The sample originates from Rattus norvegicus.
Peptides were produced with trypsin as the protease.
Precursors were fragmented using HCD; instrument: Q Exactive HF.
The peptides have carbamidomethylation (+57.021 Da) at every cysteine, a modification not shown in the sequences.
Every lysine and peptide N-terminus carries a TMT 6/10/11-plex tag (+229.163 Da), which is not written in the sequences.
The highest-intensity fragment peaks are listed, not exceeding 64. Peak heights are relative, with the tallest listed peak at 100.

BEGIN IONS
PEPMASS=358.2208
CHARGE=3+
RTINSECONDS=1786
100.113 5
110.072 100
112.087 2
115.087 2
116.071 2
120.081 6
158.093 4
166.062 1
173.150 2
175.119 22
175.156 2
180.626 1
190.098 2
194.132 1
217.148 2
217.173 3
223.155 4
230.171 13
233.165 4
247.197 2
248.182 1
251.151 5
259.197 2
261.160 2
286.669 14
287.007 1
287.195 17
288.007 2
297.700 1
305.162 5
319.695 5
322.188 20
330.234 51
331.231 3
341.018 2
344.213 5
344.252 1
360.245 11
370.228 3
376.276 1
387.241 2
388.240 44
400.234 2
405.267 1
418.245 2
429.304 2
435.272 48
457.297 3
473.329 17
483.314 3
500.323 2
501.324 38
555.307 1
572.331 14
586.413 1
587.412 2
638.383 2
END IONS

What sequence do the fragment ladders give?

The uncharged mass of the precursor at m/z 358.2208 (3+) is 1071.641 Da.

y series, read from the C-terminus, beginning at water plus a proton (19.018):
y1 175.119: +156.101 = R
y2 322.188: +147.069 = F
y3 435.272: +113.084 = L/I
y4 572.331: +137.059 = H
MH+ exceeds the last y ion by 500.32, corresponding to a gap (residues unknown)

b ladder from the N-terminus, baseline proton = 1.007:
b1 287.195: +286.188 = G with the terminal +229.16
b2 388.240: +101.045 = T
b3 501.324: +113.084 = L/I
b4 638.383: +137.059 = H
End of the b ladder to MH+ - H2O: 416.25 = a gap (residues unknown)

GTIHLFR is the matched peptide, and its calculated mass is 1071.639 Da. Note that the steps do not separate L from I.

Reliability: very high
Fragment matches:
- y1+, 175.12
- y2+, 322.19
- y3+, 435.27
- y4+, 572.33
- y4++, 286.67
- b1+, 287.20
- b2+, 388.24
- b3+, 501.32
- b4+, 638.38
- b4++, 319.70
- y1-NH3+, 158.09
- y2-NH3+, 305.16
- y3-NH3+, 418.25
- y4-NH3+, 555.31
- b2-H2O+, 370.23
- b3-H2O+, 483.31
- a1+, 259.20
- a2+, 360.25
- a3+, 473.33
- internal-IH-CO, 223.16
- internal-LF-CO, 233.17
- internal-IH, 251.15
- internal-LF, 261.16
- imm(H), 110.07
- imm(R-NH3), 112.09
- imm(F), 120.08
- intact tag, 230.17